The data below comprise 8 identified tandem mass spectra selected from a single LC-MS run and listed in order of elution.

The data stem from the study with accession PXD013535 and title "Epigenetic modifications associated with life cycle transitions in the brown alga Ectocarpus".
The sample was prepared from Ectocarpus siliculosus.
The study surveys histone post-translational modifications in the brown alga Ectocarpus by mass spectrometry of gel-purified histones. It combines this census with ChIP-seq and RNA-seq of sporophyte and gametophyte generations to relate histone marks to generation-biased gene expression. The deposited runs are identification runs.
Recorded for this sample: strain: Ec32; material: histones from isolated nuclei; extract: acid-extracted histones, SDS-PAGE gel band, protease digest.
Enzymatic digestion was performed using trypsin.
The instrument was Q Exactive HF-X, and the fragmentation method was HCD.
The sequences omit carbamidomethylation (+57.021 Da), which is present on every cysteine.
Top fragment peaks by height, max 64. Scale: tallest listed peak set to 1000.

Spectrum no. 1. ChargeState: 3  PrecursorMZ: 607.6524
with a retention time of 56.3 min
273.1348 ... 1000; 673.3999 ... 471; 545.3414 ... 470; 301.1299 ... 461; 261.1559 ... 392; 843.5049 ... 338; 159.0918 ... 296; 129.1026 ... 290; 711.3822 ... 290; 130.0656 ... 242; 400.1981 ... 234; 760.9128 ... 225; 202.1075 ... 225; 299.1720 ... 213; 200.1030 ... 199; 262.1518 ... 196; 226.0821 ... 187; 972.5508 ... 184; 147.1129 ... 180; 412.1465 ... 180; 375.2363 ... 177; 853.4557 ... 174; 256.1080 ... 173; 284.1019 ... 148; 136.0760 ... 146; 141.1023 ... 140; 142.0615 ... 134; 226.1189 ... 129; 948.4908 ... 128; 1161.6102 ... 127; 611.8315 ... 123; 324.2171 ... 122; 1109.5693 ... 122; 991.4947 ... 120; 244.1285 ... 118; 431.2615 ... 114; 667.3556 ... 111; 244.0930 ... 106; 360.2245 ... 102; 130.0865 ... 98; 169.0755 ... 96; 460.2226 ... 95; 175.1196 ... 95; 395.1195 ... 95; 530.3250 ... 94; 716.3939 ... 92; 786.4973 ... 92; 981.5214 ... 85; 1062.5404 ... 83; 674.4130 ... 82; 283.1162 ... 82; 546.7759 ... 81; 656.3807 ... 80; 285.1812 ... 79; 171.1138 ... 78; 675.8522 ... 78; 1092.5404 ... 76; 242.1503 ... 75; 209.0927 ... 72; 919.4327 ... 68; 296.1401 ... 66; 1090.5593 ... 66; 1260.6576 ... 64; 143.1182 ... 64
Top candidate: NWVAQIQQHADVAVNK (firm)
Source protein: Rab8A, RAB family GTPase (Rab8A, D7G0A4)
Position in protein: 104-119
Protein's organism: Ectocarpus siliculosus
Precursor neutral mass: 1819.935 Da
Residues whose order the peaks leave open: N1-W2, A4-Q5, A10-D11
Annotated peaks:
ion	m/z
y_1	147.1129
y_2	261.1559
y_3	360.2245
y_4	431.2615
y_5	530.3250
y_7	716.3939
y_8	853.4557
y_10	1109.5693
y_11++	611.8315
y_13++	711.3822
y_14++	760.9128
b_2	301.1299
b_3	400.1981
y_1-H2O	129.1026
y_1-NH3	130.0865
y_2-NH3	244.1285
y_10-NH3	1092.5404
y_10-NH3++	546.7759
b_2-H2O	283.1162
b_2-NH3	284.1019
a_2	273.1348
int. VA-CO	143.1182
int. VA	171.1138
int. AQ	200.1030
int. QI	242.1503
int. VAQ	299.1720
imm W	159.0918

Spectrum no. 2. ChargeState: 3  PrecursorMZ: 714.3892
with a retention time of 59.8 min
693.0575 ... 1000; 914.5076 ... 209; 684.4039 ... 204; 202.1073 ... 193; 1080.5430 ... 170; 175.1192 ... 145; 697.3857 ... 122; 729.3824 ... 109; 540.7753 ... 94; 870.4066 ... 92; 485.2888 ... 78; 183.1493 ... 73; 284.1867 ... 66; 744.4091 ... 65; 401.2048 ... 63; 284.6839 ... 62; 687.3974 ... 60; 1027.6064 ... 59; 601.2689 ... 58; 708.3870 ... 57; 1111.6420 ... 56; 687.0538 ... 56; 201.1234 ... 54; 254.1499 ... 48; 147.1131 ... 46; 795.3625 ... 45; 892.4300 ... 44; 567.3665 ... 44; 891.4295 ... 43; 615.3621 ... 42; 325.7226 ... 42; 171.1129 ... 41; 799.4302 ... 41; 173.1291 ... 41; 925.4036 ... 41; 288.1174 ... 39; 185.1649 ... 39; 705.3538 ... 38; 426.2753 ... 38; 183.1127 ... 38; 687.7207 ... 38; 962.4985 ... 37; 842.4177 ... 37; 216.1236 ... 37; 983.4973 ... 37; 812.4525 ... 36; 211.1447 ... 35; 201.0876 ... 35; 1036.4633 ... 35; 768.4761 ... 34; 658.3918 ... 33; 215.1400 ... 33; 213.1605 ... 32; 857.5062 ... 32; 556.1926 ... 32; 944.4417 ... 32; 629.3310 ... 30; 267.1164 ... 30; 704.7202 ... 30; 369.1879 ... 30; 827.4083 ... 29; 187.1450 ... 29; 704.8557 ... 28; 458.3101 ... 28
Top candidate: LSPRPM[Oxidation]EIVFRDPELLGR (good)
Source protein: peptidylprolyl isomerase (Esi_0076_0106, D8LST8)
Position in protein: 248-265
Protein's organism: Ectocarpus siliculosus
Precursor neutral mass: 2140.146 Da
Residues whose order the peaks leave open: L1-S2, P3-E7, I8-R11, P13-E14, L15-G17
Annotated peaks:
ion	m/z
y_1	175.1192
y_4	458.3101
y_6	684.4039
y_7	799.4302
b_2	201.1234
b_7	827.4083
b_12++	729.3824
b_2-H2O	183.1127
a_2	173.1291
p-CH4SO+++	693.0575
p-H2O+++	708.3870

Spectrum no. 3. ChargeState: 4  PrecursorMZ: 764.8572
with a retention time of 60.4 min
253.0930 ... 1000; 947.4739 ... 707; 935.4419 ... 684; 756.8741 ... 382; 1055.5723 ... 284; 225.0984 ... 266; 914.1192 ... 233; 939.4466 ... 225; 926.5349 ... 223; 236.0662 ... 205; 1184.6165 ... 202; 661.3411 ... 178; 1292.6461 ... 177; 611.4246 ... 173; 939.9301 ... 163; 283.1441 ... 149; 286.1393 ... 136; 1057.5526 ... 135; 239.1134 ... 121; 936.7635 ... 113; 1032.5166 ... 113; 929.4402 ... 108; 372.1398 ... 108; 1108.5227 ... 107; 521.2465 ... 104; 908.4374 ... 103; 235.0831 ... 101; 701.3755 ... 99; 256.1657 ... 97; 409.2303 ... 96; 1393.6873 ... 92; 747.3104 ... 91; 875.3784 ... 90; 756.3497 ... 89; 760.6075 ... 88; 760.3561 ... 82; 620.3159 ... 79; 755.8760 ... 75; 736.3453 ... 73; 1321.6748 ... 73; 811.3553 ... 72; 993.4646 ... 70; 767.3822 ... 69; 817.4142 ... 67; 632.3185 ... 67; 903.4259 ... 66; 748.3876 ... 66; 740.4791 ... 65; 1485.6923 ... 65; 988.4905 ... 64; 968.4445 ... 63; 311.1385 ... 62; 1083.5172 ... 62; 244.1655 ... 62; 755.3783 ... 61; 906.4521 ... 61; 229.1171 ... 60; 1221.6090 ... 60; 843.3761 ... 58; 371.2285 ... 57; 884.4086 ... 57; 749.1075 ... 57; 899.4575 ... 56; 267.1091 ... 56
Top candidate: DHPARDM[Oxidation]QDTFYIEHEEGEEPLLLR (good)
Source protein: Phenylalanine--tRNA ligase alpha subunit (Esi_0177_0023, D7FN85)
Position in protein: 244-268
Protein's organism: Ectocarpus siliculosus
Precursor neutral mass: 3055.400 Da
Residues whose order the peaks leave open: D1-H2, P3-Y12, I13-E14, G18-E20, P21-R25
Annotated peaks:
ion	m/z
y_5	611.4246
y_8	926.5349
y_9	1055.5723
y_10	1184.6165
y_11	1321.6748
y_11++	661.3411
y_23+++	935.4419
b_2	253.0930
b_12++	747.3104
b_2-H2O	235.0831
a_2	225.0984
p-H2O++++	760.3561
p-NH3++++	760.6075

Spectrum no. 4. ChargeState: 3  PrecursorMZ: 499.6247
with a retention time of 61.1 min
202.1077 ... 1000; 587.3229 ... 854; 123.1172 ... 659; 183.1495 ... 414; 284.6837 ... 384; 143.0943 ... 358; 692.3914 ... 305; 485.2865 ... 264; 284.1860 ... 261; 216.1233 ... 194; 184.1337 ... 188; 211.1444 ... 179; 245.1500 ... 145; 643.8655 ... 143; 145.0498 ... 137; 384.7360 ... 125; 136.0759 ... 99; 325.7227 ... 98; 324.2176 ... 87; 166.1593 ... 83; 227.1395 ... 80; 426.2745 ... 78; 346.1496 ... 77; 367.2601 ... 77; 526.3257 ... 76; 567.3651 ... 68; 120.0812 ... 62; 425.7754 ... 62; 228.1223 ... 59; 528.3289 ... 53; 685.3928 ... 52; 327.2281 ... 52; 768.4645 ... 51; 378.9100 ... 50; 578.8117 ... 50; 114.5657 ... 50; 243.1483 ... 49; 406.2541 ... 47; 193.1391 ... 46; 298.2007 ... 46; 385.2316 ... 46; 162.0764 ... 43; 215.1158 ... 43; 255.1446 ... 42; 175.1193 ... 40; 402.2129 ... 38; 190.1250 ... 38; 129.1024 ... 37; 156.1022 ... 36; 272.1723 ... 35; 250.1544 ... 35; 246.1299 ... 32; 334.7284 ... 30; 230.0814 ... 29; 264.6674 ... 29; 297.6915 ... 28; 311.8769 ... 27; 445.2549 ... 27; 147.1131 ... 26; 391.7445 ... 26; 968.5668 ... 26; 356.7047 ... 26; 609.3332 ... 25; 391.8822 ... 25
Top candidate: IPIPVRDFTSVPR (good)
Source protein: protein-synthesizing GTPase (EIF2S3, D8LMY1)
Position in protein: 219-231
Protein's organism: Ectocarpus siliculosus
Precursor neutral mass: 1495.852 Da
Residues whose order the peaks leave open: P4-V11
Annotated peaks:
ion	m/z
y_1	175.1193
y_2	272.1723
y_10++	587.3229
y_10+++	391.8822
y_11++	643.8655
y_12++	692.3914
b_2	211.1444
y_2-NH3	255.1446
y_10-NH3++	578.8117
a_2	183.1495
imm F	120.0812

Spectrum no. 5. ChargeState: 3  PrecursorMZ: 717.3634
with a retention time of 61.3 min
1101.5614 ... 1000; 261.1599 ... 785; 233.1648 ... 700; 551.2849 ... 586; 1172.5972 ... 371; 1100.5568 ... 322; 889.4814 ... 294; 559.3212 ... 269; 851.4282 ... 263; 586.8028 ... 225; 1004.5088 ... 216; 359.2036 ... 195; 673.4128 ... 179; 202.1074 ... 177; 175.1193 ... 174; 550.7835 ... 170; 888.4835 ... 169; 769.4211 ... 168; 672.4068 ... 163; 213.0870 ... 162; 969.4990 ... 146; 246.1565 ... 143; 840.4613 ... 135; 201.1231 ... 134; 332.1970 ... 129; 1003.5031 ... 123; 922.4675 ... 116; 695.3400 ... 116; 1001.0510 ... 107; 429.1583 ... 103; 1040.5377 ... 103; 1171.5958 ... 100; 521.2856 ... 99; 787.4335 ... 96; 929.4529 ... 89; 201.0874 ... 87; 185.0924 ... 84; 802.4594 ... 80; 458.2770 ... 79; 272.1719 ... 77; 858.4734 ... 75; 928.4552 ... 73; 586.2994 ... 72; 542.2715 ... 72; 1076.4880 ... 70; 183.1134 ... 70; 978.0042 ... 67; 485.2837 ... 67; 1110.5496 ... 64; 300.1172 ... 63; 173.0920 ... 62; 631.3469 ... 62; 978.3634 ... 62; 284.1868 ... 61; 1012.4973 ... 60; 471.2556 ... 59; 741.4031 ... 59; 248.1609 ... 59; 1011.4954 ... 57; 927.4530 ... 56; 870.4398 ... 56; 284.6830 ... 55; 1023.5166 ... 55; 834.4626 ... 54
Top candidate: VDGRDLIAEASTAGVM[Oxidation]TAQTK (good)
Source protein: alkaline phosphatase (Esi_0002_0097, D7FQ12)
Position in protein: 237-257
Protein's organism: Ectocarpus siliculosus
Precursor neutral mass: 2149.068 Da
Residues whose order the peaks leave open: V1-I7, G14-V15, M16-Q19, T20-K21
Annotated peaks:
ion	m/z
y_2	248.1609
y_6	695.3400
y_8	851.4282
y_9	922.4675
y_10	1023.5166
y_11	1110.5496
b_7	769.4211
b_8	840.4613
b_9	969.4990
b_10	1040.5377
y_8-CH4SO	787.4335
y_9-CH4SO	858.4734
Apparently also in the isolation window: FLAPDSEITVSPR (2+), giving y_1 175.1193, b_2 261.1599, y_2 272.1719, b_3 332.1970, y_3 359.2036, y_5 559.3212, y_6 672.4068, y_8 888.4835, y_9 1003.5031, y_10 1100.5568, y_11 1171.5958

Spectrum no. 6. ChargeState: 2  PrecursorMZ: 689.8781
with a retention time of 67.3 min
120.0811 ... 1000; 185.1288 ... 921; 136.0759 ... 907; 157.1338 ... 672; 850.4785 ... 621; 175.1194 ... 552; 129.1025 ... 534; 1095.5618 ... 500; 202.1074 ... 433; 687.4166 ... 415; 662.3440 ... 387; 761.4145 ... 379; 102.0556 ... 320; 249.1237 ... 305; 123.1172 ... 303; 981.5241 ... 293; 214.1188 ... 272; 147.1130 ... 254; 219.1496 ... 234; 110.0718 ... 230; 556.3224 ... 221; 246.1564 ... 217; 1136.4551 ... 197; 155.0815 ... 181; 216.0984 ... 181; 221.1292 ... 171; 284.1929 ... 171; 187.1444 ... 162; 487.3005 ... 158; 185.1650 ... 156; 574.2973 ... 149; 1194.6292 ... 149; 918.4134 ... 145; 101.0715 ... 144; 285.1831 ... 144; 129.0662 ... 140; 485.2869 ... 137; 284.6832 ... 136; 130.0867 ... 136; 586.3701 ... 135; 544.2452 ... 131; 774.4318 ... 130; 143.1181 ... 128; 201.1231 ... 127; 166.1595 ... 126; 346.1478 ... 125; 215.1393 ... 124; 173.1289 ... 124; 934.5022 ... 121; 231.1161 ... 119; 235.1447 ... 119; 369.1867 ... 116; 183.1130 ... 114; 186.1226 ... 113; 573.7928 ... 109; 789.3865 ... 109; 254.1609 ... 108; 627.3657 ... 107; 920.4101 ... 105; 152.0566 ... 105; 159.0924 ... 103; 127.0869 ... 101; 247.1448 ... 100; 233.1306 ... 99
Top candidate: ALVNMYTVQLAR (firm)
Precursor neutral mass: 1377.742 Da
Residues whose order the peaks leave open: A1-L2, Q9-L10
Annotated peaks:
ion	m/z
y_1	175.1194
y_2	246.1564
y_4	487.3005
y_5	586.3701
y_6	687.4166
y_7	850.4785
y_8	981.5241
y_9	1095.5618
y_10	1194.6292
b_2	185.1288
a_2	157.1338
imm Q	101.0715
imm Y	136.0759

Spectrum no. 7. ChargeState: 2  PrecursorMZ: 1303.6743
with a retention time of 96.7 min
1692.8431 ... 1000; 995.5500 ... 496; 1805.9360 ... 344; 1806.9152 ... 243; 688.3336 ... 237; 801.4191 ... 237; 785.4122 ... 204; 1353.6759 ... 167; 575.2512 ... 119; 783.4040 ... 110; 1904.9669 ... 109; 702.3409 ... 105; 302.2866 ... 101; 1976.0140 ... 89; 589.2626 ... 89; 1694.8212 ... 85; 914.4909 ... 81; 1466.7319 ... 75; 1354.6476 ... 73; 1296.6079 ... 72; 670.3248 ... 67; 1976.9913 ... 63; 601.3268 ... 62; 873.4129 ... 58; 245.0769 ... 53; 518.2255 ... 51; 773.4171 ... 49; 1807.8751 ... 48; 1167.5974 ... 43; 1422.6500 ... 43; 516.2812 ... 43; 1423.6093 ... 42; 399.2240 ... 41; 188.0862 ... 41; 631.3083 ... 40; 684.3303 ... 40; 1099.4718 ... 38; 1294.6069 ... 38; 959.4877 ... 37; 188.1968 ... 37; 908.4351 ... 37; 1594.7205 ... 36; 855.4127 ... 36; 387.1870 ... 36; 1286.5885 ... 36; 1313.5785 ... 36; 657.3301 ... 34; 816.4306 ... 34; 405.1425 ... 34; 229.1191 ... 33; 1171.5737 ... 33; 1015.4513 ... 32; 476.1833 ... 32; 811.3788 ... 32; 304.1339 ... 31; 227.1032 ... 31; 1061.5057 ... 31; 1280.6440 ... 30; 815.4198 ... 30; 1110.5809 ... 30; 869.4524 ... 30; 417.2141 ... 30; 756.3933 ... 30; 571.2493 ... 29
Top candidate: IIGDTMAVLPELGEGDPLPSPESLR (firm)
Source protein: Phosphoinositide phospholipase C (Esi_0000_0131, D8LB03)
Position in protein: 432-456
Protein's organism: Ectocarpus siliculosus
Precursor neutral mass: 2605.334 Da
Residues whose order the peaks leave open: I1-D4, T5-M6, P10-E11, G13-E14, P17-L18, P19-S20, P21-R25
Annotated peaks:
ion	m/z
y_5	601.3268
y_7	785.4122
y_9	995.5500
y_10	1110.5809
y_11	1167.5974
y_13	1353.6759
y_14	1466.7319
y_16	1692.8431
y_17	1805.9360
y_18	1904.9669
y_19	1976.0140
b_4	399.2240
b_6	631.3083
b_7	702.3409
b_8	801.4191
b_9	914.4909
b_7-H2O	684.3303
b_8-H2O	783.4040
a_8	773.4171
int. PE	227.1032
int. TMA	304.1339
int. IGDT	387.1870
int. GDTM	405.1425

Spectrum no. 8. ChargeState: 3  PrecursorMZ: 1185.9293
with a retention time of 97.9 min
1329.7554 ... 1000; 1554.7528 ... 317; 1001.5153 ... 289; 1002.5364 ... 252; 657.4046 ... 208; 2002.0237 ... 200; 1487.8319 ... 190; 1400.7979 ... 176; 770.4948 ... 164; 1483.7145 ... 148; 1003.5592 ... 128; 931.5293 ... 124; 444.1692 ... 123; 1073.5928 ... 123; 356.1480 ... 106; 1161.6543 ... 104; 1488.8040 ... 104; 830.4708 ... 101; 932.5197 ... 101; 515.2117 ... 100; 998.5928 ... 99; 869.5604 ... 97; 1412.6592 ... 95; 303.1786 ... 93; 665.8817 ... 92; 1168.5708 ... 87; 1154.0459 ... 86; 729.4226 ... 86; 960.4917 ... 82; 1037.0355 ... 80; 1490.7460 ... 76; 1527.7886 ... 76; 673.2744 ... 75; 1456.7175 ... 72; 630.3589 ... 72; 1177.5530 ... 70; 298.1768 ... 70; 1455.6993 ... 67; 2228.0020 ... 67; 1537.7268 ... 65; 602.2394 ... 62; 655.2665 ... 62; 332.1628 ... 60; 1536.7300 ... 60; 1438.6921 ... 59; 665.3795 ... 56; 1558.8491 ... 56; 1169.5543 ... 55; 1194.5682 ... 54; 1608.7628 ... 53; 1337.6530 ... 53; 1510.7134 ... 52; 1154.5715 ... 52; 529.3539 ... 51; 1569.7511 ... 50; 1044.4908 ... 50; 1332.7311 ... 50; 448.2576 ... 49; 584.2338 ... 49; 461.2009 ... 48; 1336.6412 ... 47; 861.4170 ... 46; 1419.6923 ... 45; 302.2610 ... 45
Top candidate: VKSDVGSTSVSM[Oxidation]AFAAPSGSDASAPAYEVLGALLGAR (good)
Source protein: Mitochondrial Processing Peptidase alpha subunit (MPP, D8LCU2)
Position in protein: 278-314
Protein's organism: Ectocarpus siliculosus
Precursor neutral mass: 3554.766 Da
Residues whose order the peaks leave open: V1-S9, S11-M12, A13-F14, P17-D21, P25-A26, G31-A32, G35-R37
Annotated peaks:
ion	m/z
y_3	303.1786
y_5	529.3539
y_7	657.4046
y_8	770.4948
y_9	869.5604
y_10	998.5928
y_11	1161.6543
y_13	1329.7554
y_13++	665.3795
y_14	1400.7979
y_15	1487.8319
y_16	1558.8491
y_21	2002.0237
y_21++	1001.5153
y_22++	1037.0355
b_9	861.4170
b_10	960.4917
b_12	1194.5682
b_14	1412.6592
b_15	1483.7145
b_16	1554.7528
b_3-NH3	298.1768
b_12-NH3	1177.5530
b_16-CH4SO	1490.7460
b_16-H2O	1536.7300
b_16-NH3	1537.7268
b_25-NH3++	1154.0459
int. PAY	332.1628
int. PAYE	461.2009
int. PSGSDA	515.2117
y_13++ M+1	665.8817